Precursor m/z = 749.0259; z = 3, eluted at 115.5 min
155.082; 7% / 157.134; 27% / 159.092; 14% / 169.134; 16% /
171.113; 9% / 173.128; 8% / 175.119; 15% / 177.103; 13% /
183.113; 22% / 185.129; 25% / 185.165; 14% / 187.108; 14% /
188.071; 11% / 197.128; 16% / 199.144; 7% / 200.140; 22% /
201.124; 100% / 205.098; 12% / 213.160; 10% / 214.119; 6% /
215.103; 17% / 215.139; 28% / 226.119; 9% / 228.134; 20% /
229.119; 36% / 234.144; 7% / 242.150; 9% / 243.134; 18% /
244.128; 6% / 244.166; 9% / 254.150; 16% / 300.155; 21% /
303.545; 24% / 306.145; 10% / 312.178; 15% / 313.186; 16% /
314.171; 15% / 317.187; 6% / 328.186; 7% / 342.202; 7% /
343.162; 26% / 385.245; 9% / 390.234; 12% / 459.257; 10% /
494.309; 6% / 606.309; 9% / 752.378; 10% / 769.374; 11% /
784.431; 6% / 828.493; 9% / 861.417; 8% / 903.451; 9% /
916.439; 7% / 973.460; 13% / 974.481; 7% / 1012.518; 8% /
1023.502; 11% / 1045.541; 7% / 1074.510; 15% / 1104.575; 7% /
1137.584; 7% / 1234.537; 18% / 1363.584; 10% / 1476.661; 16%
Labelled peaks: 390.234 -> y3 | 606.309 -> y5 | 769.374 -> y6 | 916.439 -> y7 | 973.460 -> y8 | 1074.510 -> y9 | 1234.537 -> y10 | 1363.584 -> y11 | 1476.661 -> y12 | 229.119 -> b2 | 343.162 -> b3 | 244.128 -> y2-H2O | 187.108 -> y3-NH3++ | 752.378 -> b7-NH3 | 201.124 -> a2 | 306.145 -> int TGF | 314.171 -> int DVV | 328.186 -> int IDV | 342.202 -> int VLE
Best candidate: DLNIDVVLEC[+57.0215]TGFYTDKDK, probability 0.99
Intensity explained: 37%; Bond coverage: 11 of 18; Neutral mass: 2244.056 Da

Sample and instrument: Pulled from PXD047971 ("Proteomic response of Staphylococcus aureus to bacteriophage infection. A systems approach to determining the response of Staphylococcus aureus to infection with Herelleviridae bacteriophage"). The sample material stems from Staphylococcus aureus. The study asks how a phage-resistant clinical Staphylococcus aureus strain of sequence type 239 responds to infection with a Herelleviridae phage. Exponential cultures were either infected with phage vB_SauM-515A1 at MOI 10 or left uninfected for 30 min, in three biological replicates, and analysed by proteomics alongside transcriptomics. Enzyme used for proteolysis: trypsin. The instrument used was Q Exactive HF.